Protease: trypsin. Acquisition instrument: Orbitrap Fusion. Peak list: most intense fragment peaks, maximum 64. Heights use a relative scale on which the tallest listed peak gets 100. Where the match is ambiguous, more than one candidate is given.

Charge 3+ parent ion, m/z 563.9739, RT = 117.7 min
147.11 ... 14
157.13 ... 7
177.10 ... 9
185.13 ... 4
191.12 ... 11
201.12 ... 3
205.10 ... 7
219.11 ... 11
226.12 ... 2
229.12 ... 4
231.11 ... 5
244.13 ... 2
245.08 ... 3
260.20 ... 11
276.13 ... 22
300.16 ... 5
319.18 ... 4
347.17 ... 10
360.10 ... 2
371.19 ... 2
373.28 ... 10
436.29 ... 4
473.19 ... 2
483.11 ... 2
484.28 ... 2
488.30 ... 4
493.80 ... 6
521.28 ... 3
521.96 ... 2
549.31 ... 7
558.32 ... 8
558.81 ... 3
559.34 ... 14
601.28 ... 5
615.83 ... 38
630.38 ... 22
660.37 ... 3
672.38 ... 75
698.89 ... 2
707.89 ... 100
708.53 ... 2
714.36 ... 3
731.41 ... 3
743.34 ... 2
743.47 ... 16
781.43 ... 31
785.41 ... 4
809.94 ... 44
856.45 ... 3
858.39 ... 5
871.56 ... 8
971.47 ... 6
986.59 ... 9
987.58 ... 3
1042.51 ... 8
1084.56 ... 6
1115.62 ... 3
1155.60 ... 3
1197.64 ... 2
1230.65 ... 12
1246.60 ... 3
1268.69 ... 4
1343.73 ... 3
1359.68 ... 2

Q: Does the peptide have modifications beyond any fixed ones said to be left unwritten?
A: No, none.

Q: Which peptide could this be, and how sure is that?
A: AGFAIDEDKLAADILK [confident, 99%]

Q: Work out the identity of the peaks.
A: y1 (147.11); internal AI-CO (157.13); internal GF-CO (177.10); internal AI (185.13); internal FA-CO (191.12); internal ID-CO (201.12); internal GF (205.10); internal FA (219.11); internal ID (229.12); internal DK (244.13); internal DE (245.08); y2 (260.20); b3 (276.13); internal AID (300.16); a4 (319.18); b4 (347.17); internal DED (360.10); internal LAAD (371.19); y3 (373.28); y8++ (436.29); internal IDED (473.19); y9++ (493.80); y10-H2O++ (549.31); y10++ (558.32); y5 (559.34); y11++ (615.83); y6 (630.38); y12++ (672.38); y13-H2O++ (698.89); y13++ (707.89); y7 (743.47); y14++ (781.43); y15++ (809.94); y8 (871.56); y9 (986.59); y10 (1115.62); y11 (1230.65); y12 (1343.73)

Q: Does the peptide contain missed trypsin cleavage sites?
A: After K9; 1 in total.

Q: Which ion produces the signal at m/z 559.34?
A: Peak at m/z 559.34, assigned y5: the last 5 residues (ADILK), charge 1+.